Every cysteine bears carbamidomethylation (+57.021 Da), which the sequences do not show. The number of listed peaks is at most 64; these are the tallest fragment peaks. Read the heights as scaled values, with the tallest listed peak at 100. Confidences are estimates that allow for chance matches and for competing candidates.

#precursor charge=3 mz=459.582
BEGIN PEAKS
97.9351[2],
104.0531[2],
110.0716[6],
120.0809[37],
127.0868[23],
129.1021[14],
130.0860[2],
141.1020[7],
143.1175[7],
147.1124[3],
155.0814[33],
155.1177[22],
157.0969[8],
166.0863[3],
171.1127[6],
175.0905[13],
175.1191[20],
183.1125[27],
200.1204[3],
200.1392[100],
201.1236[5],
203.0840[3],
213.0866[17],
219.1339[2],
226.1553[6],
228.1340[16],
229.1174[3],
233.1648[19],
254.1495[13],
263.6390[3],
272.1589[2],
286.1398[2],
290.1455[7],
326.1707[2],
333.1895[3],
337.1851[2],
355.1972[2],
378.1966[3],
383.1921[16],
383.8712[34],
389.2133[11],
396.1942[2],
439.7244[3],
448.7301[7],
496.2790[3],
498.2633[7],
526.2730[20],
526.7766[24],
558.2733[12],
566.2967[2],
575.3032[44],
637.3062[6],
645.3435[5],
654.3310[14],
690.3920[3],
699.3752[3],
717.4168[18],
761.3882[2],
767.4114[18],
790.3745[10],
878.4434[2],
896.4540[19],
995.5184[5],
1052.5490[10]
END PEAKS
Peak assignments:
175.1191 y1 +R
290.1455 y2 +D
389.2133 y3 +V
526.2730 y4 +H
263.6390 y4^2+
654.3310 y5 +Q
767.4114 y6 +L
896.4540 y7 +E
448.7301 y7^2+
995.5184 y8 +V
498.2633 y8^2+
1052.5490 y9 +G
526.7766 y9^2+
575.3032 y10^2+ +P
383.8712 y10^3+
228.1340 b2 +NL
637.3062 y5-NH3
878.4434 y7-H2O
439.7244 y7-H2O^2+
566.2967 y10-H2O^2+
200.1392 a2
127.0868 PG-CO internal
129.1021 GV-CO internal
155.0814 PG internal
157.0969 GV internal
201.1236 VE-CO internal
229.1174 VE internal
254.1495 PGV internal
286.1398 GVE internal
383.1921 PGVE internal
496.2790 PGVEL internal
110.0716 immonium H
Ranked matches:
  NLPGVELQHVDR: 0.99
Mods: none; Theoretical neutral mass: 1375.7208 Da; Bonds covered: 10 of 11; Protein match: Large ribosomal subunit protein uL4 C-terminal domain-containing protein (NEMVEDRAFT_v1g237610, A7SZ61); Taxon: Nematostella vectensis; Measured neutral mass: 1375.724 Da; Stretches of unproven order: N1-L2

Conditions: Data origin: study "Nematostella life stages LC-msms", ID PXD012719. The sample comes from Nematostella vectensis. Protease for the digest: trypsin. The mass spectrometer used was Q Exactive, with HCD as the fragmentation method.